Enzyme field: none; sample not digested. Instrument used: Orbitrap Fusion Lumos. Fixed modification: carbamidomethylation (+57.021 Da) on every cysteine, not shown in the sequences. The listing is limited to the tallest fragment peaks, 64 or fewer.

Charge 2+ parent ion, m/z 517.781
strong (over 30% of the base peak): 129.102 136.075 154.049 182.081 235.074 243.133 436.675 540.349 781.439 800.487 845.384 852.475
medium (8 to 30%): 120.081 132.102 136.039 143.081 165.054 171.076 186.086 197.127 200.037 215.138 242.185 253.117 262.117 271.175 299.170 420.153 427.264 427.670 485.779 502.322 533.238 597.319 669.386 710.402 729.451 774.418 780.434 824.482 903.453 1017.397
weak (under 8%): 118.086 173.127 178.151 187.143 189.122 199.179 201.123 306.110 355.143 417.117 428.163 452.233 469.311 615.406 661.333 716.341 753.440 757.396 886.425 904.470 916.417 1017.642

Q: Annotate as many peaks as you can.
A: 132.102 -> y1; 171.076 -> b2-CH4SO; 235.074 -> b2; 243.133 -> y2-H2O; 299.170 -> internal-ANL; 306.110 -> b3; 420.153 -> b4; 427.264 -> internal-ANLK; 452.233 -> b8(2+); 469.311 -> internal-NLKI; 485.779 -> p-CH4SO(2+); 502.322 -> y4; 533.238 -> b5; 615.406 -> y5; 661.333 -> b6; 729.451 -> y6; 757.396 -> b7-NH3; 774.418 -> b7; 800.487 -> y7; 886.425 -> b8-NH3; 903.453 -> b8

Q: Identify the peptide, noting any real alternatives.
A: SM(ox)ANLKIEL (99%)

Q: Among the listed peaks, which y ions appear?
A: y1, y4, y5, y6 and y7.

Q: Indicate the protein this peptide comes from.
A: Protein WWC2 (WWC2, Q6AWC2, Homo sapiens), residues 318 to 326.